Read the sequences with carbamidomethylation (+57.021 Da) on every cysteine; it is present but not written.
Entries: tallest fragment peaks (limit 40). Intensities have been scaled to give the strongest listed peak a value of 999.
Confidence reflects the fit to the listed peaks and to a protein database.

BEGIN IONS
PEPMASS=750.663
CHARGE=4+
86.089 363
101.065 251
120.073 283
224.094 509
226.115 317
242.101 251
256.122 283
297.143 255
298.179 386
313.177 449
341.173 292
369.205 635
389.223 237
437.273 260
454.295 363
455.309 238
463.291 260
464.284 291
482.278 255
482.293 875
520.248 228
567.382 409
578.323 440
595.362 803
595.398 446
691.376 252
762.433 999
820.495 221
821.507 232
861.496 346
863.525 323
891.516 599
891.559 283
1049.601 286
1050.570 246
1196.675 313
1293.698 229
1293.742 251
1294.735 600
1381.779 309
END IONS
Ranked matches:
* LPSALLPQAPGSVLFQSPFSTVALDTSKK | 90%
Molecular formula: C138H223N33O41
Calculated monoisotopic mass: 2998.6379 Da
Cleavages seen: 11 of 28
Precursor neutral mass: 2998.623 Da
Residues whose order the peaks leave open: L1-S3, A4-L5, L6-Q8, P10-S17, S20-T21, A23-L24, T26-K29
Fragment matches: 762.433: y7; 482.293: b5; 891.516: b9; 578.323: y5; 298.179: b3; 861.496: y8; 1196.675: y11; 464.284: b5-H2O; 1049.601: y10; 463.291: y4; 1293.698: y12; 820.495: b8

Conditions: The analysed material came from Homo sapiens. The sample: strain: induced pluripotent stem cell line 606A1, passage 46; material: cell lysate. Proteolysis was carried out with trypsin. Instrument for these spectra: TripleTOF 5600.